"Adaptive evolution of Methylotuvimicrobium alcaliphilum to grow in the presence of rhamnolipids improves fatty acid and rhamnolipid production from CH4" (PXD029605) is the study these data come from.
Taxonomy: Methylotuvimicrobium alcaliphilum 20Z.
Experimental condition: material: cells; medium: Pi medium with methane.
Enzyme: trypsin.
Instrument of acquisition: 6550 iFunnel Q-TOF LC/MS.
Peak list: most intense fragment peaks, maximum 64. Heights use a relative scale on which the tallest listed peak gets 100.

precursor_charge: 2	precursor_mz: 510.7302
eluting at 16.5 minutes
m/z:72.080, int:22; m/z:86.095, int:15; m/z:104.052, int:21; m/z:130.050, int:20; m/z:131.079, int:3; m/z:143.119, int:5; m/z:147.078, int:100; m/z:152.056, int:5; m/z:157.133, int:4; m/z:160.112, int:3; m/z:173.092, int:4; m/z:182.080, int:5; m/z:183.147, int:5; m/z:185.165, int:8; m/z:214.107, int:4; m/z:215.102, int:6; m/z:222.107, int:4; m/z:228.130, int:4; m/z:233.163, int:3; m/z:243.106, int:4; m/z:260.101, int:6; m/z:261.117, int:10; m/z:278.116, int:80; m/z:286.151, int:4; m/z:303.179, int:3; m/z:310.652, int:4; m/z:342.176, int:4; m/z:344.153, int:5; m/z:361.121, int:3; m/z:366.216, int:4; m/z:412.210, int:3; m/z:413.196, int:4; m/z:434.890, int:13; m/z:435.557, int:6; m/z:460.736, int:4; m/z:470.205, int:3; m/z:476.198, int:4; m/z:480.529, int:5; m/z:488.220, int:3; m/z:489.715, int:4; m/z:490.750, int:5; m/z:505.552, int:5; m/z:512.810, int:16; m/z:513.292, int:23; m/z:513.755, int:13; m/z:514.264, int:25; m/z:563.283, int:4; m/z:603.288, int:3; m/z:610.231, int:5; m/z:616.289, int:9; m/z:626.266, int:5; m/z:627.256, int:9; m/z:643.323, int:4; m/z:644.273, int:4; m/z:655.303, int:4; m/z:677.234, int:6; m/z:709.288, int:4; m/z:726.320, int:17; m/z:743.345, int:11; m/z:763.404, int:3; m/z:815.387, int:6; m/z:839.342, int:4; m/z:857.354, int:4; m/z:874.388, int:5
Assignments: y1 147.078; y2 278.116; b2 243.106; b3 344.153; b5 644.273; b6 743.345; b7 874.388; y1-NH3 130.050; b5-H2O 626.266; b5-NH3 627.256; b6-NH3 726.320; b7-NH3 857.354; immonium V 72.080; immonium M 104.052
Call: QNTNWVMQ (probable, 95%)
Chemical formula: C43H65N13O14S
Precursor mass error: -3.5 ppm
Explained intensity: 50%
Cleavages seen: 5 of 7
Protein: Methanol dehydrogenase, large subunit (mxaF, G4SV13)
Neutral mass: 1019.446 Da
Specificity: one end was not made by the enzyme
Order not fixed by the main ion series: Q1-N2, N4-W5